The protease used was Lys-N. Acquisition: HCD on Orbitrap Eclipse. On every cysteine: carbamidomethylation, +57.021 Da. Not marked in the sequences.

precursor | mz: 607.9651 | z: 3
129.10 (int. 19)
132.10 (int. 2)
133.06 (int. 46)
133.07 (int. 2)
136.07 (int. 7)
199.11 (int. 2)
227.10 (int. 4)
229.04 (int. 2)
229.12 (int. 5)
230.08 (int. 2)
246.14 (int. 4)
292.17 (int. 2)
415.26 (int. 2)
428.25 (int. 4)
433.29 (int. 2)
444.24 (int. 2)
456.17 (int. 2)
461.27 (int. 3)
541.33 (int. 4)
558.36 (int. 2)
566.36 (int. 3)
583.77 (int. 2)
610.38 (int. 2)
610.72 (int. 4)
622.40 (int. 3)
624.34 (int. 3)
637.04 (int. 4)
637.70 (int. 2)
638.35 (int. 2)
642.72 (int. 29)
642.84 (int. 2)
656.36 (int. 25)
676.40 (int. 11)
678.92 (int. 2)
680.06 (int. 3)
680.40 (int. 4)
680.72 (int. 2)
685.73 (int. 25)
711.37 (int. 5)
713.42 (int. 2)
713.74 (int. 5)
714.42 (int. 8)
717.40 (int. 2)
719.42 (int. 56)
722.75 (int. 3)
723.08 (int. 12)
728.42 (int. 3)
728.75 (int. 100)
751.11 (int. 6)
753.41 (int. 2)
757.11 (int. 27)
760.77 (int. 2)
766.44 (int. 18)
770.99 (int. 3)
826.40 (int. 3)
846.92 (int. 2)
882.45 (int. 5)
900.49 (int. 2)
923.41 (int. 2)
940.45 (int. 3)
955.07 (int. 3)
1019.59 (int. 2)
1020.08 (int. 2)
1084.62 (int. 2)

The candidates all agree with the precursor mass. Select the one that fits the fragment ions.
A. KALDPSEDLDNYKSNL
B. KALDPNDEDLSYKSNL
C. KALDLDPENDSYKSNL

C
Matched fragment ions of the b and y series: 5 for A, 6 for B and 13 for C.

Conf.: 0.99
Peak assignments: {"132.10": "y1", "136.07": "Imm-Y", "229.12": "y2-NH3", "246.14": "y2", "428.25": "b4", "444.24": "y4-NH3", "461.27": "y4", "541.33": "b5", "583.77": "y10²⁺", "624.34": "y5", "638.35": "b6-H2O", "656.36": "b6", "711.37": "y6", "753.41": "b7", "826.40": "y7", "882.45": "b8", "923.41": "y8-NH3", "940.45": "y8"}